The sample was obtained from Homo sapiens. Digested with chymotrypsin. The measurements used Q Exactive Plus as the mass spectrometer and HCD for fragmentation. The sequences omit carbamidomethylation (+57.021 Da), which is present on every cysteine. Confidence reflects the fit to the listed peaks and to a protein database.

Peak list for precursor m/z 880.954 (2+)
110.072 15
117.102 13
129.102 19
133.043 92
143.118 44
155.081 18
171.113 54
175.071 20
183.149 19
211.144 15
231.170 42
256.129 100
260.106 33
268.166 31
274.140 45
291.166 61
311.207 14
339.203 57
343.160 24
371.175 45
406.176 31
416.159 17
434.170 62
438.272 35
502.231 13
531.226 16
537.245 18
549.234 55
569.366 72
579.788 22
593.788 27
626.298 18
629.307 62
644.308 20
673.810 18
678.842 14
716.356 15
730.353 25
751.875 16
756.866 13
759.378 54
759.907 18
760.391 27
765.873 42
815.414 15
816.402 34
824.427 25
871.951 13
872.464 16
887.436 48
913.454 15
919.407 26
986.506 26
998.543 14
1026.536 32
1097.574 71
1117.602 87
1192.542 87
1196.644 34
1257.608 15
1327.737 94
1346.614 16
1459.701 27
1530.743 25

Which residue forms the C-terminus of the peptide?
L/I (leucine or isoleucine).

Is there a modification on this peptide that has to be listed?
No, none.

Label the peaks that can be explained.
y(2) +VL (231.170), y(6) (569.366), y(12) (1117.602), y(14) +PL (1327.737), b(2) +SS (175.071), b(3) +V (274.140), b(4) +C (434.170), b(5) +P (531.226), b(6) +L (644.308), b(12) (1192.542), b(14) +PG (1346.614), b(14)^2 (673.810), b(15) +I (1459.701), b(15)^2 (730.353), b(16) +A (1530.743), b(16)^2 (765.873), b(17)^2 +V (815.414), b(3)-18 (256.129), b(4)-18 (416.159), b(6)-18 (626.298), b(16)-18^2 (756.866), a(4) (406.176), p-18^2 (871.951), int(GI-28) (143.118), int(PG) (155.081), int(GI) (171.113), int(PL-28) (183.149), int(PL) (211.144), int(VC) (260.106), int(PGI) (268.166), int(LPAG) (339.203), int(CPL) (371.175), int(PGIAV) (438.272), immonium H (110.072), immonium C(cam) (133.043)

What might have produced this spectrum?
SSVCPLPAGHGEPGIAVL
Estimated confidence: firm
Runners-up: none in contention

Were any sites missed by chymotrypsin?
It has none.

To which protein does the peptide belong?
Kelch-like protein 22 (KLHL22, Q53GT1), residues 525 to 542.

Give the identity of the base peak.
Assignment for m/z 256.129: b(3)-18, i.e. the first 3 residues (SSV), charge 1+ after loss of water.

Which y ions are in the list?
y2, y6, y12 and y14.